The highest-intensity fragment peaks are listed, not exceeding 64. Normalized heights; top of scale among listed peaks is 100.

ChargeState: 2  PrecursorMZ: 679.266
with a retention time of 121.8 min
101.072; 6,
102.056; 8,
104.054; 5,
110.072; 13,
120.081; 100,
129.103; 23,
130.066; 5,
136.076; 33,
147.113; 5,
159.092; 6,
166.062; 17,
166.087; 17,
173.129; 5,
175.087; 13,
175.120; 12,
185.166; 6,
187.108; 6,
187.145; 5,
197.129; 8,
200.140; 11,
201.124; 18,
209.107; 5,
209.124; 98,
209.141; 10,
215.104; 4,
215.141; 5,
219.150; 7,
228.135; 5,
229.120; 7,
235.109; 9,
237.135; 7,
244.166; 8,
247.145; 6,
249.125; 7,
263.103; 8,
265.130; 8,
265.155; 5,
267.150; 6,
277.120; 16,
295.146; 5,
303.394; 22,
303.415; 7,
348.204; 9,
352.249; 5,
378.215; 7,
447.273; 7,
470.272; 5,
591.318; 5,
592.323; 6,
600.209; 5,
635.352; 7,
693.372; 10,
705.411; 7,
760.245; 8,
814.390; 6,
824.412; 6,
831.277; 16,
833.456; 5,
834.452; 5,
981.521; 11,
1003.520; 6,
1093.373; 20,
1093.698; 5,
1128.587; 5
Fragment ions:
- 102.056: immonium E
- 104.054: immonium M
- 110.072: immonium H
- 120.081: immonium F
- 166.087: y1
- 247.145: y2-H2O
- 265.155: y2
- 600.209: b5
- 760.245: b6
- 831.277: b7
- 1093.373: b9
Best hit: SHDMEC[Carbamidomethyl]AFDVF (more likely than not)
Measured neutral mass: 1356.517 Da

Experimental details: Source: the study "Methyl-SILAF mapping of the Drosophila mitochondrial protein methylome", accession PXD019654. Source organism: Drosophila melanogaster. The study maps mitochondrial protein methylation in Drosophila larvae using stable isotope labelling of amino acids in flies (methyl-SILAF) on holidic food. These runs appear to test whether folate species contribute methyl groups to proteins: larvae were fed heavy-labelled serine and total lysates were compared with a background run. Protease for the digest: trypsin. Precursor fragmentation: HCD.